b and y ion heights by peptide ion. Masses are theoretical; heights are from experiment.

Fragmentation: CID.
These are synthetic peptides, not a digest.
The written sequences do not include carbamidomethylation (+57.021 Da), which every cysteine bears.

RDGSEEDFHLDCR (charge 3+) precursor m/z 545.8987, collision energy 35
175.119,3 = y1;
272.135,5 = b2;
273.119,1 = b5(2+);
335.150,100 = y2;
337.641,2 = b6(2+);
350.663,24 = y5(2+);
395.154,1 = b7(2+);
416.189,7 = b4;
424.198,79 = y6(2+);
450.177,19 = y3;
468.688,3 = b8(2+);
481.711,8 = y7(2+);
537.218,65 = b9(2+);
563.261,48 = y4;
593.760,11 = b10(2+);
651.273,74 = b11(2+);
654.270,3 = y10(2+);
674.274,10 = b6;
682.780,5 = y11(2+);
700.320,12 = y5;
731.289,3 = b12(2+);
740.294,6 = y12(2+);
789.301,80 = b7;
847.388,2 = y6;
936.369,24 = b8;
962.415,3 = y7

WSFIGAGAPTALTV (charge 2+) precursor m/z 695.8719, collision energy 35
219.134,8 = y2;
274.119,1 = b2;
332.218,2 = y3;
403.255,12 = y4;
421.187,6 = b3;
534.271,27 = b4;
591.293,6 = b5;
601.356,100 = y6;
662.330,38 = b6;
672.393,42 = y7;
719.351,13 = b7;
729.414,46 = y8;
790.388,68 = b8;
800.451,5 = y9;
857.473,39 = y10;
970.557,7 = y11;
988.489,5 = b10;
1059.526,8 = b11;
1172.610,31 = b12;
1273.658,4 = b13

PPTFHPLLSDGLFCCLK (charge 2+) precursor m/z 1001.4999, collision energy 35
296.160,2 = b3;
420.228,6 = y3;
443.229,7 = b4;
452.258,1 = b8(2+);
553.287,4 = b10(2+);
580.288,49 = b5;
581.798,7 = b11(2+);
638.340,4 = b12(2+);
663.333,3 = y11(2+);
677.341,5 = b6;
711.874,6 = b13(2+);
727.327,12 = y5;
780.389,6 = y13(2+);
790.425,11 = b7;
791.890,7 = b14(2+);
840.411,2 = y6;
853.923,2 = y14(2+);
871.905,6 = b15(2+);
897.432,71 = y7;
903.509,24 = b8;
904.447,25 = y15(2+);
928.447,11 = b16(2+);
952.974,30 = y16(2+);
990.541,4 = b9;
1012.459,5 = y8;
1099.491,22 = y9;
1105.568,57 = b10;
1162.589,2 = b11;
1212.575,11 = y10;
1275.673,14 = b12;
1325.659,7 = y11;
1422.742,100 = b13;
1559.771,12 = y13;
1582.772,5 = b14;
1706.839,3 = y14;
1742.803,1 = b15;
1807.887,1 = y15

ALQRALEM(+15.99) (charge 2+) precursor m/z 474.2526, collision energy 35
166.053,58 = y1;
185.128,17 = b2;
235.148,1 = b4(2+);
270.666,1 = b5(2+);
295.096,43 = y2;
313.187,9 = b3;
327.208,2 = b6(2+);
382.192,40 = y6(2+);
391.730,11 = b7(2+);
408.180,18 = y3;
438.734,23 = y7(2+);
469.288,4 = b4;
540.325,19 = b5;
635.318,23 = y5;
653.409,100 = b6;
763.377,46 = y6;
782.452,96 = b7

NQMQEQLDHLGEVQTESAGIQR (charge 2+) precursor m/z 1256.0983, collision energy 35
416.262,3 = y3;
473.283,12 = y4;
544.320,3 = y5;
631.352,40 = y6;
647.796,2 = b11(2+);
694.362,6 = y13(2+);
712.317,3 = b12(2+);
760.395,15 = y7;
761.851,11 = b13(2+);
762.892,6 = y14(2+);
820.405,5 = y15(2+);
825.881,3 = b14(2+);
861.442,37 = y8;
872.393,8 = b7;
876.947,5 = y16(2+);
940.926,3 = b16(2+);
984.442,3 = b17(2+);
987.420,18 = b8;
989.501,54 = y9;
1005.498,12 = y18(2+);
1048.471,5 = b19(2+);
1069.527,9 = y19(2+);
1088.569,51 = y10;
1124.479,43 = b9;
1135.047,31 = y20(2+);
1169.042,5 = b21(2+);
1199.077,9 = y21(2+);
1217.612,20 = y11;
1237.563,60 = b10;
1274.634,100 = y12;
1294.584,11 = b11;
1387.718,49 = y13;
1423.627,28 = b12;
1522.695,23 = b13;
1524.776,75 = y14;
1639.803,40 = y15;
1650.754,15 = b14;
1751.802,5 = b15;
1752.887,20 = y16;
1880.946,20 = y17